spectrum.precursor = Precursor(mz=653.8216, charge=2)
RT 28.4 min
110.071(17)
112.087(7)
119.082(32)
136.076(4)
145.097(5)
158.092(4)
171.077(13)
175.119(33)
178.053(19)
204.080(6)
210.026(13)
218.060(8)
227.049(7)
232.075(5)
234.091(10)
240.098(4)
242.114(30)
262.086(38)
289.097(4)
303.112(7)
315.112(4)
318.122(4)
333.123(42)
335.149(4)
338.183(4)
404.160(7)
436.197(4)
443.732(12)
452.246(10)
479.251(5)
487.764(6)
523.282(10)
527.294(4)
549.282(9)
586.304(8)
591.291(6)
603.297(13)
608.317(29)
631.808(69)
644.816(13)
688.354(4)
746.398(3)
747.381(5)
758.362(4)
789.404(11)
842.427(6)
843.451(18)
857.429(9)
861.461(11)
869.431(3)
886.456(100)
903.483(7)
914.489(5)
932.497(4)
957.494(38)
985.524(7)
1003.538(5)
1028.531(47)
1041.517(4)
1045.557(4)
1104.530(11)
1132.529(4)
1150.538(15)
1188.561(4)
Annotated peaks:
112.087 immonium R-NH3
158.092 y1-NH3
175.119 y1
204.080 int. C(cam)A-CO
232.075 int. C(cam)A
234.091 a2
262.086 b2
303.112 int. C(cam)AA
315.112 b3-H2O
318.122 y2-NH3
333.123 b3
335.149 y2
404.160 b4
436.197 y3
443.732 y7-NH3^2
452.246 y7^2
479.251 y8-NH3^2
487.764 y8^2
523.282 y9^2
549.282 y4
603.297 y10^2
644.816 precursor-H2O^2
688.354 y5-NH3
758.362 b7
789.404 y6-NH3
886.456 y7-NH3
903.483 y7
957.494 y8-NH3
1028.531 y9-NH3
1045.557 y9
1104.530 a10
1132.529 b10
1188.561 y10-NH3
Proposed sequence: TC(cam)AAPTRITC(cam)R
Assignment confidence: secure, 99%
Modifications: carbamidomethylation on C2 and carbamidomethylation on C10
Formula: C51H91N19O17S2
Mass error: +0.4 ppm
Share of listed intensity explained: 57%
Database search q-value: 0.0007
Protein: Ankyrin-1 (Ank1, Q02357)
Location: 938-948
Organism: Mus musculus
Precursor neutral mass: 1305.629 Da

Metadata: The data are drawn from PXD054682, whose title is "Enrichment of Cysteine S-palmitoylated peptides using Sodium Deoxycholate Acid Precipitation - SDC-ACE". The study's record names Acyrthosiphon pisum and Mus musculus. Sample conditions: material: tissue membrane protein fraction (pooled TMT mix of six tissues); tmt channels: kidney, heart, brain, liver, brown adipose tissue, white adipose tissue (2 replicates each), tissue mixture; extract: SDC-ACE enriched de-palmitoylated peptides; method: TMTpro labelling, high pH RP fractionation, Orbitrap Exploris 480, HCD; fraction: high pH fraction 04. Protease used: trypsin. MS2 fragmentation method: HCD.